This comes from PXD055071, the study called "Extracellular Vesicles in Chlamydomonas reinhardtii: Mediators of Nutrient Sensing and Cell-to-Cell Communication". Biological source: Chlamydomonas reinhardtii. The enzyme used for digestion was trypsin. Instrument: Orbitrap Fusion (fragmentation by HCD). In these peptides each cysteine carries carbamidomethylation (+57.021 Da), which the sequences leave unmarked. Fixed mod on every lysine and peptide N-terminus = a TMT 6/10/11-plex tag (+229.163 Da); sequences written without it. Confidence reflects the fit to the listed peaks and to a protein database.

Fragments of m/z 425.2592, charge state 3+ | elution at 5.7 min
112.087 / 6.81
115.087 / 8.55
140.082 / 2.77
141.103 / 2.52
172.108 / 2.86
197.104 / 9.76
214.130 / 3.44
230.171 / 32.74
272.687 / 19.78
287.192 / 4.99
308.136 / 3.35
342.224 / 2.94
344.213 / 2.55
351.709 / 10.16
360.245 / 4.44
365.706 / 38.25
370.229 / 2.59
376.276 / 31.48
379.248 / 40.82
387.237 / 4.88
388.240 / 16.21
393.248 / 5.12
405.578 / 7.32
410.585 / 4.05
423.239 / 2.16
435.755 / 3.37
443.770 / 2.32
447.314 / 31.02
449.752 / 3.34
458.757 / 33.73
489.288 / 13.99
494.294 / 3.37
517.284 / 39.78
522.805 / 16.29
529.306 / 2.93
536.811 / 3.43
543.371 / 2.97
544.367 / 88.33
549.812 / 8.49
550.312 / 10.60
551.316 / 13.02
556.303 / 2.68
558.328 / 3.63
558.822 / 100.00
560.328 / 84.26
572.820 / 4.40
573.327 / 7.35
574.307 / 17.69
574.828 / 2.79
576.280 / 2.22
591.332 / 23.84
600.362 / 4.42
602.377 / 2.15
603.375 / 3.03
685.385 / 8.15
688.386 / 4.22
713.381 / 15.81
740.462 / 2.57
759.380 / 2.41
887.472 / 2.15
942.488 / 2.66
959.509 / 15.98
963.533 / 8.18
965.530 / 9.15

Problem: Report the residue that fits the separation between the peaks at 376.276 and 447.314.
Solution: Observed 71.038, residue mass 71.037, matched to alanine (A).

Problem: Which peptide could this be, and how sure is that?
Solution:
* GTEGRPAK (99%)

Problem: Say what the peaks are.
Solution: 112.087 Imm-R-NH3 | 214.130 int GR | 230.171 whole tag | 272.687 y3++ | 287.192 b1 | 342.224 y4-NH3++ | 360.245 a2 | 365.706 b5++ | 370.229 b2-H2O | 376.276 y1 | 379.248 y5++ | 388.240 b2 | 443.770 y6++ | 447.314 y2 | 449.752 b7++ | 489.288 a3 | 494.294 y7++ | 517.284 b3 | 544.367 y3 | 574.307 b4 | 713.381 b5-NH3 | 740.462 y5-NH3

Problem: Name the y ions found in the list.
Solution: y1, y2, y3, y5, y6 and y7.

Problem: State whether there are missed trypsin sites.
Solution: Missed cleavages: none.

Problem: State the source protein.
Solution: NSG1 protein (NSG1, Q65Z22), residues 109 to 116 (shared; other genes: 1).

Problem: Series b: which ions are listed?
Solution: b1, b2, b3, b4, b5 and b7.